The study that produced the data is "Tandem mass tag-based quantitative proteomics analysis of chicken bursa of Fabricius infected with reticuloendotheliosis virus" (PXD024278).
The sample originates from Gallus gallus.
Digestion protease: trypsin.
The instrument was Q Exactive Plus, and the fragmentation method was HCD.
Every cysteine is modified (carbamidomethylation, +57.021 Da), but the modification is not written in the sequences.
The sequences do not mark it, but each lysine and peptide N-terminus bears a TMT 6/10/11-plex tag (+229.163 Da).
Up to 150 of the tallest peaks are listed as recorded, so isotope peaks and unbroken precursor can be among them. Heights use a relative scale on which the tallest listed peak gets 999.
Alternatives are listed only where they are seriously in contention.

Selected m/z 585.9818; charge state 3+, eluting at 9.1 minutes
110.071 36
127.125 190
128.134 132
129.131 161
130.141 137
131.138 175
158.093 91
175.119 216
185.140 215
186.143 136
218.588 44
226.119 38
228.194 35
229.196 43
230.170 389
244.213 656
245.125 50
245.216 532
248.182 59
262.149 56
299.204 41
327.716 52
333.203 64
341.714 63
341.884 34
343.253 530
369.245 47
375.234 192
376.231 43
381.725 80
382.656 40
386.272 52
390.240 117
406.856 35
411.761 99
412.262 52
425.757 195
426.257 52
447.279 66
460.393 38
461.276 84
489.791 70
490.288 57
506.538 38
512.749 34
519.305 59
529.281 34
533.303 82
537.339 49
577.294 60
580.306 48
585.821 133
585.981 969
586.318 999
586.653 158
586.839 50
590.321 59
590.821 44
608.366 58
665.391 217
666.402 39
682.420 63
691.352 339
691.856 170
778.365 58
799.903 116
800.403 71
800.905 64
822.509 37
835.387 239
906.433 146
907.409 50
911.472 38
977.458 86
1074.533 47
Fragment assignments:
175.12 y1
262.15 y2
375.23 y3
577.29 y5
778.37 y7
835.39 y8
906.43 y9
977.46 y10
386.27 b1
682.42 b5
341.71 b5(2+)
390.24 b6(2+)
425.76 b7(2+)
461.28 b8(2+)
489.79 b9(2+)
533.30 b10(2+)
590.32 b11(2+)
691.35 b13(2+)
158.09 y1-NH3
245.13 y2-NH3
537.34 b3-NH3
608.37 b4-NH3
665.39 b5-NH3
333.20 b5-NH3(2+)
381.73 b6-NH3(2+)
580.31 precursor-NH3(3+)
585.98 precursor(3+)
226.12 internal-AGP
230.17 whole tag
127.13 reporter
128.13 reporter
129.13 reporter
130.14 reporter
131.14 reporter
426.26 b7(2+) isotope
490.29 b9(2+) isotope
586.32 precursor(3+) isotope
586.65 precursor(3+) 2nd isotope
590.82 b11(2+) isotope
691.86 b13(2+) isotope
Shortlist: {"RPAAGPAAGSNSDLSR": "near certain, 99%"}
Chemical formula: C69[13C]4H123N24[15N]O25
Theoretical neutral mass: 1754.9226 Da
Matched intensity: 64%
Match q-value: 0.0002
Protein: FCH and mu domain containing endocytic adaptor 1 (LOC101748987, A0A8V1AH28)
Protein positions: 681-696
Protein's organism: Gallus gallus
Precursor neutral mass: 1754.924 Da
Order not fixed by the main ion series: P2-G5, S12-D13